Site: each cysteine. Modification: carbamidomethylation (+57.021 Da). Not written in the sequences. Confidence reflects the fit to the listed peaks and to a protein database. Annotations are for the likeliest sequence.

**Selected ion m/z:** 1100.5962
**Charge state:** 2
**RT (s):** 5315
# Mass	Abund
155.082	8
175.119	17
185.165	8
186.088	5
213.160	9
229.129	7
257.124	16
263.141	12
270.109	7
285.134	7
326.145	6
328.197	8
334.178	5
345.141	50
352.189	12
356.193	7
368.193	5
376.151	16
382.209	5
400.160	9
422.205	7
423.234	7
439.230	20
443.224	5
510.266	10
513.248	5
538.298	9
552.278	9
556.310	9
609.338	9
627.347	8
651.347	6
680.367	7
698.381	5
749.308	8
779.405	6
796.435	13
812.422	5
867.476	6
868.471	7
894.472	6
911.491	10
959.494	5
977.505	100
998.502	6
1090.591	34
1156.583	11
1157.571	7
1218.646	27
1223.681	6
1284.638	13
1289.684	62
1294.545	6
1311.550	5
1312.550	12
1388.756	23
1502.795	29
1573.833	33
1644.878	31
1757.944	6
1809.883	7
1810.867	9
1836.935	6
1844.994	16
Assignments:
  175.119 y1+
  423.234 y3+
  552.278 y4+
  651.347 y5+
  779.405 y7+
  977.505 y9+
  1090.591 y10+
  1218.646 y11+
  1289.684 y12+
  1388.756 y13+
  1502.795 y14+
  1573.833 y15+
  1644.878 y16+
  1757.944 y17+
  1844.994 y18+
  186.088 b3+
  257.124 b4+
  356.193 b5+
  443.224 b6+
  556.310 b7+
  627.347 b8+
  698.381 b9+
  812.422 b10+
  911.491 b11+
  1223.681 b14+
  959.494 y9-H2O+
  538.298 b7-H2O+
  609.338 b8-H2O+
  680.367 b9-H2O+
  894.472 b11-NH3+
  229.129 a4+
  328.197 a5+
Interpretation: GAGAVSLAANVAQLPTGAVETFR
Estimated confidence: 90%
PTMs: none
Chemical formula: C96H158N28O31
Precursor error: +5.9 ppm
Matched intensity: 63%
Cleavages seen: 17 of 22
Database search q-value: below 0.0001
Taxon: Myxococcus xanthus
Neutral mass: 2199.178 Da

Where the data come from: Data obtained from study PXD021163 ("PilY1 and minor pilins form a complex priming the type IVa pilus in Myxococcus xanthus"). The specimen is from Myxococcus xanthus DK 1622. Cleavage enzyme: trypsin. The experiment used Q Exactive as its mass spectrometer.